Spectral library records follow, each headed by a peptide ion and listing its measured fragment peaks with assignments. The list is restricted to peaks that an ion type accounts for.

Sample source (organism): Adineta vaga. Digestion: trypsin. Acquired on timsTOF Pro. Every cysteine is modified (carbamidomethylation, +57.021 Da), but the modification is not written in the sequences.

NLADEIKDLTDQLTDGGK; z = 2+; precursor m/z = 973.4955
[
200.14[4.32] = a2
228.14[8.74] = b2
261.16[45.98] = y3
299.17[12.36] = b3
316.11[8.43] = internal ADE
376.18[34.99] = y4
397.17[4.27] = b4-NH3
414.20[25.79] = b4
429.20[10.60] = internal LADE
459.22[7.47] = y5-H2O
477.23[45.98] = y5
515.25[15.76] = a5
526.22[13.95] = b5-NH3
543.24[64.26] = b5
573.29[5.81] = y6-NH3
590.32[32.30] = y6
628.33[18.52] = a6
638.32[5.99] = b6-H2O
639.30[11.02] = b6-NH3
645.83[6.26] = y12^2+
656.33[46.27] = b6
678.84[5.90] = b12^2+
700.37[10.32] = y7-H2O
701.35[18.20] = y7-NH3
702.38[6.89] = y13^2+
718.37[64.96] = y7
766.90[16.08] = y14^2+
767.40[19.68] = b7-NH3
784.42[17.04] = b7
824.41[19.95] = y15^2+
833.40[40.45] = y8
851.42[5.06] = y16-NH3^2+
859.93[37.07] = y16^2+
881.43[5.07] = b8-H2O
899.45[39.06] = b8
916.47[9.72] = y17^2+
934.45[43.31] = y9
964.48[48.57] = p-H2O^2+
964.98[100.00] = p-NH3^2+
1012.53[27.60] = b9
1030.51[5.05] = y10-NH3
1047.53[31.88] = y10
1113.58[8.57] = b10
1162.56[52.71] = y11
1228.61[28.27] = b11
1290.66[42.72] = y12
1403.73[10.38] = y13
1469.74[6.26] = b13
1685.83[4.28] = b15
1686.82[5.52] = b15 isotope
]
Assignment confidence: 0.99

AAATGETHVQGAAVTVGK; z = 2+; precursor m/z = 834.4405
[
303.20[37.23] = y3
344.19[11.41] = a5
372.19[14.04] = b5
404.25[92.84] = y4
483.23[13.74] = b6-H2O
501.23[21.10] = b6
503.32[46.62] = y5
512.25[14.93] = b11^2+
547.76[15.92] = b12^2+
574.36[21.46] = y6
583.29[31.84] = b13^2+
584.28[12.91] = b7-H2O
584.33[30.99] = y12^2+
602.28[56.92] = b7
632.81[22.89] = b14^2+
674.34[41.75] = b15-H2O^2+
677.36[44.01] = y14^2+
683.34[14.86] = b15^2+
683.84[16.81] = b15^2+ isotope
702.42[45.58] = y8
711.34[29.59] = a8
721.33[36.63] = b8-H2O
724.36[17.87] = b16-NH3^2+
727.88[49.92] = y15^2+
728.38[69.75] = y15^2+ isotope
739.33[54.51] = b8
763.41[84.55] = y16^2+
798.92[22.14] = y17^2+
810.41[12.69] = a9
813.45[15.62] = y9-NH3
825.44[47.51] = p-H2O^2+
825.93[71.60] = p-NH3^2+
830.47[100.00] = y9
838.40[85.76] = b9
929.54[38.44] = y10
966.46[48.43] = b10
1066.60[26.35] = y11
1094.52[33.55] = b12
1165.56[42.56] = b13
1167.65[34.53] = y12
1264.63[23.27] = b14
1265.63[25.52] = b14 isotope
]
Assignment confidence: 0.99